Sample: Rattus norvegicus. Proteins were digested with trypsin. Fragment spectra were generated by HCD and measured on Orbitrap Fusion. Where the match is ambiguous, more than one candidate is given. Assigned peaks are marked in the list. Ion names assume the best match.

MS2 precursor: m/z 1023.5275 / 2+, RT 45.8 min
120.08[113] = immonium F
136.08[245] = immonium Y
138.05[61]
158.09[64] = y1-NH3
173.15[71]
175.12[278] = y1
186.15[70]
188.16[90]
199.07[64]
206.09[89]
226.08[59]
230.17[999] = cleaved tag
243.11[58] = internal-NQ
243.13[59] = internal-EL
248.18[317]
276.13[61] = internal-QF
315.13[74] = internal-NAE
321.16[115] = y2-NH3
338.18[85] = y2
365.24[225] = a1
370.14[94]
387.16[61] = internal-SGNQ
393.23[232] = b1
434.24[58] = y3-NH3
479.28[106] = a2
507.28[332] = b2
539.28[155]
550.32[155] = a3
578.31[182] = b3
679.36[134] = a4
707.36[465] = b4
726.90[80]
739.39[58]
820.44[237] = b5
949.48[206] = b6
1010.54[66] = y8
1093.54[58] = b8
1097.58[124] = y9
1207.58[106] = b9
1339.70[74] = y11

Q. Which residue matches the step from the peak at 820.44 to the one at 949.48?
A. Measured gap 129.04 versus residue mass 129.04: a match to glutamate (E).

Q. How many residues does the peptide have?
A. The peptide is 15 residues long.

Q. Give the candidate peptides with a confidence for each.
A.
- [TMT6plex]-YNAELESGNQFLLYR - 99%

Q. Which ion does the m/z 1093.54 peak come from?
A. m/z 1093.54 corresponds to b8, i.e. the first 8 residues (YNAELESG), charge 1+.